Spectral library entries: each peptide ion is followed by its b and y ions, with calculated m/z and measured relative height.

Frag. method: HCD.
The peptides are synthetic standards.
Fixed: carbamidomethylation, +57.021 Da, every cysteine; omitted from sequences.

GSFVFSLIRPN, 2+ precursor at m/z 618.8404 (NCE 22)
230.114 / 70 y2+;
292.129 / 35 b3+;
386.215 / 50 y3+;
391.198 / 52 b4+;
423.745 / 4 y7++;
473.279 / 4 y8++;
499.299 / 53 y4+;
504.287 / 17 b9++;
538.266 / 18 b5+;
546.814 / 7 y9++;
612.383 / 21 y5+;
625.298 / 6 b6+;
699.415 / 64 y6+;
738.382 / 10 b7+;
846.483 / 100 y7+;
851.466 / 8 b8+;
945.552 / 16 y8+;
1007.567 / 44 b9+

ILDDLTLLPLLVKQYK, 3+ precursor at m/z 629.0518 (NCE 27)
147.113 / 1 y1+;
227.175 / 26 b2+;
310.176 / 1 y2+;
342.202 / 5 b3+;
438.235 / 2 y3+;
457.229 / 8 b4+;
494.813 / 15 y8++;
551.355 / 7 y9++;
566.330 / 4 y4+;
570.313 / 1 b5+;
607.897 / 7 y10++;
658.421 / 20 y11++;
665.398 / 3 y5+;
671.361 / 9 b6+;
714.963 / 9 y12++;
772.477 / 12 y13++;
778.482 / 3 y6+;
784.445 / 3 b7+;
829.990 / 100 y14++;
886.532 / 31 y15++;
891.566 / 2 y7+;
988.619 / 40 y8+;
1101.703 / 9 y9+;
1214.787 / 3 y10+;
1315.835 / 2 y11+

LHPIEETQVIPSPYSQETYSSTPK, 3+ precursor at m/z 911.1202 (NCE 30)
147.113 / 3 y1+;
244.166 / 22 y2+;
251.150 / 27 b2+;
345.213 / 3 y3+;
410.714 / 9 b7++;
474.743 / 24 b8++;
519.277 / 10 y5+;
524.277 / 14 b9++;
590.330 / 11 b5+;
682.341 / 6 y6+;
694.322 / 59 y12++;
719.372 / 23 b6+;
737.838 / 13 y13++;
783.388 / 15 y7+;
786.365 / 35 y14++;
820.420 / 15 b7+;
842.907 / 6 y15++;
912.431 / 16 y8+;
948.479 / 86 b8+;
1040.490 / 11 y9+;
1047.547 / 100 b9+;
1127.521 / 31 y10+;
1160.631 / 45 b10+;
1290.585 / 9 y11+;
1387.638 / 22 y12+;
1571.722 / 66 y14+

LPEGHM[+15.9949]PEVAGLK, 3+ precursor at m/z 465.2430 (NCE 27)
147.113 / 9 y1+;
211.144 / 4 b2+;
260.197 / 3 y2+;
267.637 / 3 b5++;
317.218 / 4 y3+;
341.155 / 5 b6++;
357.213 / 14 y7++;
388.255 / 8 y4+;
430.731 / 5 y8++;
454.203 / 1 b8++;
487.324 / 8 y5+;
499.260 / 6 y9++;
527.771 / 17 y10++;
534.267 / 5 b5+;
567.766 / 3 b11++;
592.292 / 24 y11++;
616.366 / 3 y6+;
640.819 / 100 y12++;
681.302 / 1 b6+;
713.419 / 37 y7+;
860.455 / 5 y8+;
1134.525 / 1 b11+